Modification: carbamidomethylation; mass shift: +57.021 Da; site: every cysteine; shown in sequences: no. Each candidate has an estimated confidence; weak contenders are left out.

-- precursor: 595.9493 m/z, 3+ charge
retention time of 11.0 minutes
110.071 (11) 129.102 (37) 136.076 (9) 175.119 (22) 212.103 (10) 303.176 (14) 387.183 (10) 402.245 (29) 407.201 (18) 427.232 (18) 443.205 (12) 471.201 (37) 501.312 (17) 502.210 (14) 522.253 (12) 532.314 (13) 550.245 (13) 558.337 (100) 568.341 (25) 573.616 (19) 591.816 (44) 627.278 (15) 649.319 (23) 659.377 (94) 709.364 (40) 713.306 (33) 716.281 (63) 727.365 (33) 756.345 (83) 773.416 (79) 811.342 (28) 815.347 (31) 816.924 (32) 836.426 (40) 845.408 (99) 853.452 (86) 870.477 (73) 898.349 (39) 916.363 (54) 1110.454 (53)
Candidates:
1. SM[Oxidation]VHPSTCPNTGVVQR	confident, 99%
Mods: oxidation on M2 | Elemental formula: C72H120N24O25S2 | Error: -2.1 ppm | Backbone bonds with an ion: 9 of 15 | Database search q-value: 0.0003 | Observed mass: 1784.826 Da | Residues whose order the peaks leave open: S1-H4, P5-C8
Ions assigned: 558.337: y5, 659.377: y6, 853.452: y8-17, 773.416: y7, 870.477: y8, 916.363: b8, 898.349: b8-18, 471.201: b4, 402.245: y3, 649.319: y12-18(2+), 175.119: y1, 427.232: y8-17(2+), 407.201: b4-64, 501.312: y4, 303.176: y2, 550.245: b5-18, 443.205: a4, 110.071: H immonium, 212.103: internal PN

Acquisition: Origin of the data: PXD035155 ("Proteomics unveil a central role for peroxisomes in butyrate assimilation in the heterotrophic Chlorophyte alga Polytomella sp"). The sample is from Polytomella sp. SAG 198.80. Digestion: trypsin. Analysis was carried out on Q Exactive HF.